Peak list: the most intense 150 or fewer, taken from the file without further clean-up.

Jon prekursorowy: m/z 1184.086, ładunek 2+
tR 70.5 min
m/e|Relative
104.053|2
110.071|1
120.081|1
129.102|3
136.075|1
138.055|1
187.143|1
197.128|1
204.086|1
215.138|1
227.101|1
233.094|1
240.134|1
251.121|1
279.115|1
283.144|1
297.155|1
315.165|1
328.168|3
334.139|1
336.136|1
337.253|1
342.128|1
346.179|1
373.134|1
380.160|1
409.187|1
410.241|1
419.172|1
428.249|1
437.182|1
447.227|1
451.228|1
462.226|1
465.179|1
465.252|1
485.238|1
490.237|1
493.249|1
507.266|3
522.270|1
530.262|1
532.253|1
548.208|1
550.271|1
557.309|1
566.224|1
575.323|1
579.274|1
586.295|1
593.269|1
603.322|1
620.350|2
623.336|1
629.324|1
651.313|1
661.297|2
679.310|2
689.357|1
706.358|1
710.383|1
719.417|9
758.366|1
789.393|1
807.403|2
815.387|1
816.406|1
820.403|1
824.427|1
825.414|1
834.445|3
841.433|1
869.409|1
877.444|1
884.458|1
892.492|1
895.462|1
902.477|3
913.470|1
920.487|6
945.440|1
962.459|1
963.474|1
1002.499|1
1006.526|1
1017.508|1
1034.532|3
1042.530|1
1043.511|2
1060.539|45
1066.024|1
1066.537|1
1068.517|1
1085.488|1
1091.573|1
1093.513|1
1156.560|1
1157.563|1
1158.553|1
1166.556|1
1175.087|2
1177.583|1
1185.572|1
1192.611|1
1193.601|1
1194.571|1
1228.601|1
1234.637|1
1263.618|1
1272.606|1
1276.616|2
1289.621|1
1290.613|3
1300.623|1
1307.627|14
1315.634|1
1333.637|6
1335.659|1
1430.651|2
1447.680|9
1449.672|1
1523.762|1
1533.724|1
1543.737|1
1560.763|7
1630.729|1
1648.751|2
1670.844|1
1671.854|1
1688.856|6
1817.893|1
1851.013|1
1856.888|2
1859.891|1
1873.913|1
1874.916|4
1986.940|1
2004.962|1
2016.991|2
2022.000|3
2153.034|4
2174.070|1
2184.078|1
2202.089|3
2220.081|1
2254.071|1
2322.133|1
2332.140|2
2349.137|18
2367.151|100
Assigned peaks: [(104.053, "Imm-M"), (120.081, "Imm-F"), (187.143, "a2"), (197.128, "b2-H2O"), (215.138, "b2"), (227.101, "internal PE"), (233.094, "internal TM"), (251.121, "internal MF-CO"), (279.115, "internal MF"), (297.155, "internal GEK-H2O"), (315.165, "internal GEK"), (328.168, "b3-H2O"), (334.139, "y3-NH3"), (336.136, "internal MFG"), (342.128, "internal DPE"), (346.179, "b3"), (380.160, "internal TMF"), (428.249, "internal GEKL"), (437.182, "internal TMFG"), (465.179, "internal MFGE"), (465.252, "a4"), (490.237, "y4-NH3"), (493.249, "b4"), (507.266, "y4"), (522.270, "a5"), (532.253, "b5-H2O"), (550.271, "b5"), (603.322, "y5-NH3"), (620.350, "y5"), (651.313, "a6"), (661.297, "b6-H2O"), (679.310, "b6"), (710.383, "internal PEDVIR"), (719.417, "y6"), (758.366, "b14-H2O^2"), (789.393, "b7-H2O"), (807.403, "b7"), (834.445, "y7"), (892.492, "a8"), (902.477, "b8-H2O"), (920.487, "b8"), (1002.499, "y18-H2O^2"), (1017.508, "b9-NH3"), (1034.532, "b9"), (1042.530, "y9-H2O"), (1043.511, "y9-NH3"), (1060.539, "y9"), (1066.024, "b19^2"), (1175.087, "precursor-H2O^2"), (1192.611, "b11"), (1276.616, "y11"), (1289.621, "b12-H2O"), (1307.627, "b12"), (1315.634, "y12-H2O"), (1333.637, "y12"), (1430.651, "y13-NH3"), (1447.680, "y13"), (1533.724, "b14"), (1543.737, "y14-NH3"), (1560.763, "y14"), (1630.729, "b15-H2O"), (1648.751, "b15"), (1670.844, "y15-H2O"), (1688.856, "y15"), (1817.893, "y16"), (1874.916, "y17"), (2004.962, "y18-NH3"), (2016.991, "b18"), (2022.000, "y18"), (2153.034, "y19"), (2184.078, "b20-H2O"), (2202.089, "b20"), (2254.071, "y20"), (2367.151, "precursor")]
Proposed peptides:
  LTMFGEKLNGTDPEDVIRNAF (99%)
Mods: none; Molecular formula: C104H163N27O34S; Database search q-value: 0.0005; Precursor neutral mass: 2366.157 Da; Stretches of unproven order: P13-E14

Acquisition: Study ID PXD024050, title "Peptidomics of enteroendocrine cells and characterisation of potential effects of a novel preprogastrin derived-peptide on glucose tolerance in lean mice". The sample is from Mus musculus. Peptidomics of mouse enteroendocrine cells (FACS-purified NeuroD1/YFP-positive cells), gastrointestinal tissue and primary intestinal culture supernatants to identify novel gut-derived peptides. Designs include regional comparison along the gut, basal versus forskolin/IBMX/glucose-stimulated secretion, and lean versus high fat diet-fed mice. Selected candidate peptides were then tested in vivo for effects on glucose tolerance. The samples were not digested with a protease. Instrument | Q Exactive.